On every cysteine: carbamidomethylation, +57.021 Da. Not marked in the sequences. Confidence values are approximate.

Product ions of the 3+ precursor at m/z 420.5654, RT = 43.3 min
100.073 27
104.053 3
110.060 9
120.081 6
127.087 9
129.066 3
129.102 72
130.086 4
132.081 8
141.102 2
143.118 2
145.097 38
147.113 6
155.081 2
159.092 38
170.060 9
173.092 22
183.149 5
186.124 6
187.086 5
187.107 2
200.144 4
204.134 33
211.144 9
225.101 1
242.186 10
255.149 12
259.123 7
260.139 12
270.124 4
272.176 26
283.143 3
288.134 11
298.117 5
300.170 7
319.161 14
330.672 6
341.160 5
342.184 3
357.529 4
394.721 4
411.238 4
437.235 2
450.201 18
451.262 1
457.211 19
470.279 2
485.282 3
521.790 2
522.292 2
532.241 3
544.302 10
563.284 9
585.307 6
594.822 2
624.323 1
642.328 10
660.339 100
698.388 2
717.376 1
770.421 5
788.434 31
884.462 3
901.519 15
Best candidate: ATWLKPLMDGK - 99%
PTMs: none; Monoisotopic mass: 1258.6744 Da; Explained intensity: 79%; Backbone bonds with an ion: 10 of 10; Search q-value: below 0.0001; Protein: Uncharacterized protein (SMACR_07559, A0A8S8ZYA4); Taxon: Sordaria macrospora; Measured neutral mass: 1258.674 Da
Peak labels: 104.053 [imm. M], 129.102 [y1-H2O], 130.086 [y1-NH3], 145.097 [a2], 147.113 [y1], 155.081 [b2-H2O], 159.092 [imm. W], 173.092 [b2], 183.149 [int PL-CO], 186.124 [y2-H2O], 187.107 [y2-NH3], 204.134 [y2], 211.144 [int PL], 242.186 [int LK], 260.139 [int TW-CO], 270.124 [int TW-H2O], 272.176 [int WL-CO], 288.134 [int TW], 300.170 [int WL], 319.161 [y3], 330.672 [y6++], 341.160 [b3-H2O], 342.184 [int PLM], 394.721 [y7++], 450.201 [y4], 451.262 [y8++], 457.211 [int PLMD], 470.279 [int KPLM], 544.302 [y9++], 563.284 [y5], 594.822 [y10++], 642.328 [y6-H2O], 660.339 [y6], 770.421 [y7-H2O], 788.434 [y7], 901.519 [y8]

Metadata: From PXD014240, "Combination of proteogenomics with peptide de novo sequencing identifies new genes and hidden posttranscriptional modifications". The biological material was derived from Sordaria macrospora. Sample details: strain: R19027 (wild type); genotype: wild type; genome: PRJNA391581; material: mycelium; time: 7 days; medium: BMM liquid medium; method: trypsin digestion, pH 8. The protease here was trypsin.